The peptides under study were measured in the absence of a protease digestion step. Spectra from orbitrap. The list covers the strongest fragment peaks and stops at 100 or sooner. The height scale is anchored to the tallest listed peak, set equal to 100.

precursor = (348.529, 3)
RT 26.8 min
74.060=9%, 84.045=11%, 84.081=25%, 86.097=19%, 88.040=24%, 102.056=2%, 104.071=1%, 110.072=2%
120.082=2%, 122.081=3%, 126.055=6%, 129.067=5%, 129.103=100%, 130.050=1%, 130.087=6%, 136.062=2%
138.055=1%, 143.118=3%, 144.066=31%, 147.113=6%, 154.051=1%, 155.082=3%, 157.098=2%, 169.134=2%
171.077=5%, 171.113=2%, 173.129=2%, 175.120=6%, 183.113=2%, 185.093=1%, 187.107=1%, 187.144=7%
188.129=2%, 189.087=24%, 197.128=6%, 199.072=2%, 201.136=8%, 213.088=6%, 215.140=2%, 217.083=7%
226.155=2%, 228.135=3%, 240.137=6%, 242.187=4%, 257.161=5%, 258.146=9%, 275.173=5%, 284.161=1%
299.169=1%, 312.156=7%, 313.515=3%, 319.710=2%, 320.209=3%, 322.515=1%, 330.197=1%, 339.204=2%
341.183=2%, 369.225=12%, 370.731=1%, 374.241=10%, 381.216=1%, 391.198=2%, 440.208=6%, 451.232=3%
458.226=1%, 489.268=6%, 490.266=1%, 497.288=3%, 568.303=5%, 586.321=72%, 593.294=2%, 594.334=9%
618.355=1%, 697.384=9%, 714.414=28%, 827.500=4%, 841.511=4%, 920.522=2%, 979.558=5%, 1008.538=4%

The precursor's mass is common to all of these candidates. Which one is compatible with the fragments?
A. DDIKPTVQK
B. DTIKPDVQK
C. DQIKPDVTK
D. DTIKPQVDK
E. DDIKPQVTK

B. Per candidate, the matched b and y ions number 4 for A, 9 for B, 2 for C, 7 for D and 2 for E.

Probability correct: 0.99
Peak identities:
147.11 → y1
74.06 → y1(2+)
275.17 → y2
374.24 → y3
489.27 → y4
586.32 → y5
714.41 → y6
827.50 → y7
217.08 → b2
129.10 → y1-18
130.09 → y1-17
257.16 → y2-18
258.15 → y2-17
697.38 → y6-17
199.07 → b2-18
312.16 → b3-18
88.04 → a1
189.09 → a2
185.09 → int. PD-28
187.14 → int. TI-28
197.13 → int. TI-18
213.09 → int. PD
215.14 → int. TI
226.16 → int. KP
228.14 → int. VQ
242.19 → int. IK
341.18 → int. KPD
84.05 → immonium Q-17
84.08 → immonium K-17
86.10 → immonium L/I